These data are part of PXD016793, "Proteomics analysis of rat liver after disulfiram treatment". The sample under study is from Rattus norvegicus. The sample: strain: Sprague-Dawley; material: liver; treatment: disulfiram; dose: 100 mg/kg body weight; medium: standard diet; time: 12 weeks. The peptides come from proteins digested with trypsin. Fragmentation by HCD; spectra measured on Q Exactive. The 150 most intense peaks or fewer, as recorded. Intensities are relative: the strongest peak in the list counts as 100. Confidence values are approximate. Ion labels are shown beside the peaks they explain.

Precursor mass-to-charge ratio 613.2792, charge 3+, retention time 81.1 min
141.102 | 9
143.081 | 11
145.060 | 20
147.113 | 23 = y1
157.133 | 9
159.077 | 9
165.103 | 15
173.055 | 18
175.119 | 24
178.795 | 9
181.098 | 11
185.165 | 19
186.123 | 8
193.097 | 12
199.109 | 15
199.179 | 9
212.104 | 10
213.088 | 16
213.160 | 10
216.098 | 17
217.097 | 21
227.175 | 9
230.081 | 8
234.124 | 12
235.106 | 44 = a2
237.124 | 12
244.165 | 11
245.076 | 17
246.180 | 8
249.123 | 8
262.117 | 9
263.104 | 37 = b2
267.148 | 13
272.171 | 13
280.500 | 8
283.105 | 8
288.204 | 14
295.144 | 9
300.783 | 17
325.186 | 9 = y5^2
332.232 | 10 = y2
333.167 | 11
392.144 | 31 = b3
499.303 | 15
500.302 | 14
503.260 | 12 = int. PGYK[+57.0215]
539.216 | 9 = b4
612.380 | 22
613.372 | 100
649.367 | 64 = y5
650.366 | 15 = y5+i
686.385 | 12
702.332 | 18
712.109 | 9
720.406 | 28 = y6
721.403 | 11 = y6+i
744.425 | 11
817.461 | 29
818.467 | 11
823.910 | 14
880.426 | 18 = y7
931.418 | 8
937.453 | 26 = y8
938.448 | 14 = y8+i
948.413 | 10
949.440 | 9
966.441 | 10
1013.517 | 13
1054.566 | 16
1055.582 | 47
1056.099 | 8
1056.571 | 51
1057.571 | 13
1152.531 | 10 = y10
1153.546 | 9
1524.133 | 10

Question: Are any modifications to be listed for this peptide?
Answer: The answer is yes: carbamidomethylation on C9 and carbamidomethylation on K14.

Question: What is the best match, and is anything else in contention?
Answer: FDEFFSQGC[+57.0215]APGYK[+57.0215]K, probability 85%; alternatively something else, probability 15%